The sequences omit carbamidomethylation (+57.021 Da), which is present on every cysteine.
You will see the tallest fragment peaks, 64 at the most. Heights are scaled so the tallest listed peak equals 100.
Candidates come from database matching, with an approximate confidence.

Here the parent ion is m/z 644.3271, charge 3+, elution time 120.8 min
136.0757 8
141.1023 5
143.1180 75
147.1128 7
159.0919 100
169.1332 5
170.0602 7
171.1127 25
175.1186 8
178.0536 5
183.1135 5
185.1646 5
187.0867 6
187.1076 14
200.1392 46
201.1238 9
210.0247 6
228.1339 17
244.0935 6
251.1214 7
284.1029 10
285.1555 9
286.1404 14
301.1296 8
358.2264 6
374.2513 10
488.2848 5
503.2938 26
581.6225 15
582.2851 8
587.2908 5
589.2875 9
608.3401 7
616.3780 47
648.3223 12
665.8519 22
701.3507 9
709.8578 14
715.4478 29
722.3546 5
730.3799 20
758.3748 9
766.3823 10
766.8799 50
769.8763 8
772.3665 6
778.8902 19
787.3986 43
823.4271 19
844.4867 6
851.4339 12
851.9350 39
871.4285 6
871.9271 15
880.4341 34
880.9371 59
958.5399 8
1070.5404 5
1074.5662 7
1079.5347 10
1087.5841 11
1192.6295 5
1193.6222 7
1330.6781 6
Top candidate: GLDINQLSLEERMQER (75%) or GLDINQISLEERMQER (10%)
Measured neutral mass: 1929.959 Da
Identified fragments, assuming the first:
143.1180  a2
171.1127  b2
175.1186  y1
286.1404  b3
589.2875  y9^2+
701.3507  y5-H2O
709.8578  y11^2+
758.3748  y12-NH3^2+
766.8799  y12^2+
823.4271  y13^2+
871.9271  y14-H2O^2+
880.9371  y14^2+
Apparently also in the isolation window: GLWNEDKENEVIERAK, 3+, precursor 644.00. Ions: y1 147.1128, y3 374.2513, y4 503.2938, y5 616.3780, y6 715.4478, y7 844.4867, y8 958.5399, y9 1087.5841

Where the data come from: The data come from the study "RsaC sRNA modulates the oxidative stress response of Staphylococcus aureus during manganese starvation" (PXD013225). Derived from Staphylococcus aureus. The study examines how the atypical small RNA RsaC of Staphylococcus aureus controls the oxidative stress response, manganese import and nutritional immunity. Label-free proteomics compared cytoplasmic proteins of tested strains grown for 6 h in BHI or in manganese-depleted (chelex-treated) BHI with or without added MnCl2. Sample conditions: material: cytoplasmic proteins; method: label-free nanoLC-MS/MS. Proteolysis: trypsin.